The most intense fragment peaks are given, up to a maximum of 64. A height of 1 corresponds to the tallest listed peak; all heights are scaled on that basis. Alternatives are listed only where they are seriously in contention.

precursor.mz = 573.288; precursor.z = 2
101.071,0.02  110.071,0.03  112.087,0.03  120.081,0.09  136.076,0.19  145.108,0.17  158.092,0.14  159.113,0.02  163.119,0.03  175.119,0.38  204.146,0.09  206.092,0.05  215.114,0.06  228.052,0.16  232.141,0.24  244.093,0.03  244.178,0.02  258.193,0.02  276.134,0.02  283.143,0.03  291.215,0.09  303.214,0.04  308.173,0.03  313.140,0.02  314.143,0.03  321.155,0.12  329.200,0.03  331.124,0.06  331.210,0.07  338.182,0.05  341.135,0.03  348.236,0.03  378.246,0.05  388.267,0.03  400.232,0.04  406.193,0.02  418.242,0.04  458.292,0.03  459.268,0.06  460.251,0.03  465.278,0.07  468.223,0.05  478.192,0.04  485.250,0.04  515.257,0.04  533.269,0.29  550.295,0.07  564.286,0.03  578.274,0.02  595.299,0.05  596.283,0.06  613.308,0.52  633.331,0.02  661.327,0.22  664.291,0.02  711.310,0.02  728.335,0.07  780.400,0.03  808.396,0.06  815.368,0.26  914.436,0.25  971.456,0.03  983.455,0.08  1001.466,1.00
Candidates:
* (itraq4)-SVSDQFYR - 0.99
Monoisotopic mass: 1144.5635 Da
Matched intensity: 65%
From protein: Eukaryotic translation initiation factor 5 (Eif5, P59325)
Species: Mus musculus
Annotation: y(4) = 613.308, y(1) = 175.119, b(4) = 533.269, y(6) = 815.368, y(7) = 914.436, b(1) = 232.141, b(5) = 661.327, Y immonium = 136.076, tag ion = 145.108, y(1)-NH3 = 158.092, y(2)-NH3 = 321.155, F immonium = 120.081, a(1) = 204.146, y(5) = 728.335, b(2) = 331.210, int SDQ = 331.124, y(4)-NH3 = 596.283, b(6) = 808.396, y(3)-NH3 = 468.223, y(4)-H2O = 595.299, y(2) = 338.182, y(3) = 485.250, b(3)-H2O = 400.232, a(2) = 303.214, int SDQF = 478.192, b(4)-H2O = 515.257, b(3) = 418.242, R-NH3 immonium = 112.087, prec-H2O++ = 564.286, int DQ = 244.093, a(6) = 780.400, b(7) = 971.456, a(5) = 633.331, y(5)-NH3 = 711.310, Q immonium = 101.071, int QF = 276.134

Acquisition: Sample from Mus musculus. The sample: material: sperm; itraq mix: Cmtm4 knockout and wild type. Proteolysis was carried out with trypsin. Spectra from Q Exactive.